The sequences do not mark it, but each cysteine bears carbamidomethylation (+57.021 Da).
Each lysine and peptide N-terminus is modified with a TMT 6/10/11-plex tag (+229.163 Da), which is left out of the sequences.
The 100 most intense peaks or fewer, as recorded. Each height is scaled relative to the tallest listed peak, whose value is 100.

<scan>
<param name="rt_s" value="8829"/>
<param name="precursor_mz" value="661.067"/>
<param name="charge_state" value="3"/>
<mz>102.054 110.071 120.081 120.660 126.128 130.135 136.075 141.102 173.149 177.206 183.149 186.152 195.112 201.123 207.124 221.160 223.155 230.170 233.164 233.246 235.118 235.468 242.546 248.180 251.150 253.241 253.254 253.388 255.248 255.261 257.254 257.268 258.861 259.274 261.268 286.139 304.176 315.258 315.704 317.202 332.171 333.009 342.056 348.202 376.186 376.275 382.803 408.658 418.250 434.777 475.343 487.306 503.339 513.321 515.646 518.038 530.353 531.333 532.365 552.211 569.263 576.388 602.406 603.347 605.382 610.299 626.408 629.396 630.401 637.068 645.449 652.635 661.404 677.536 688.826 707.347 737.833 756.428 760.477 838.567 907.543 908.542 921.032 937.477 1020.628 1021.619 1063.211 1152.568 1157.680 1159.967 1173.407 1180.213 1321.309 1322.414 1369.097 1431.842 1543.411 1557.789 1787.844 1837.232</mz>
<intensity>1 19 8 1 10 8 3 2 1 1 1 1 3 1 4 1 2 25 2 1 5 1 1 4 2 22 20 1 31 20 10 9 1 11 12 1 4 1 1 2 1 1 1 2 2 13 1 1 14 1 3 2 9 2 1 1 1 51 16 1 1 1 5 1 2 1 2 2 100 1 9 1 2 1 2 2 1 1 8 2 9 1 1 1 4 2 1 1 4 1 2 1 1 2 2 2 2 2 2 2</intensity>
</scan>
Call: STLVPPHLFDIGVK
ID confidence: very high, 99%
Next best: n/a
Modifications: only the fixed ones
Formula: C88[13C]8H155N19[15N]2O23
Calculated monoisotopic mass: 1980.1814 Da
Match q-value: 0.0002
Protein's organism: Mytilus galloprovincialis
Precursor neutral mass: 1980.179 Da
Marked peaks:
376.275	y(1)
475.343	y(2)
532.365	y(3)
645.449	y(4)
760.477	y(5)
907.543	y(6)
1020.628	y(7)
1157.680	y(8)
317.202	b(1)
418.250	b(2)
531.333	b(3)
630.401	b(4)
513.321	b(3)-H2O
503.339	a(3)
602.406	a(4)
195.112	internal-PP
207.124	internal-PH-CO
223.155	internal-HL-CO
235.118	internal-PH
251.150	internal-HL
286.139	internal-DIG
332.171	internal-PPH
348.202	internal-PHL
376.186	internal-LFD
610.299	internal-PHLFD
707.347	internal-PPHLFD
110.071	Imm-H
120.081	Imm-F
230.170	whole tag
126.128	tag reporter
130.135	tag reporter
908.542	y(6) iso1

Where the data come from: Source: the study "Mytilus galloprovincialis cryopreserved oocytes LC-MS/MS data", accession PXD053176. Organism: Mytilus galloprovincialis. Conditions of this sample: material: oocytes; multiplexed conditions: seawater control, DMSO 1.5 M, ethylene glycol 1.5 M, each cryoprotectant with flash freezing or monitored slow freezing; fraction: 7. Peptides were generated by digestion with trypsin. Spectra from LTQ Orbitrap Elite.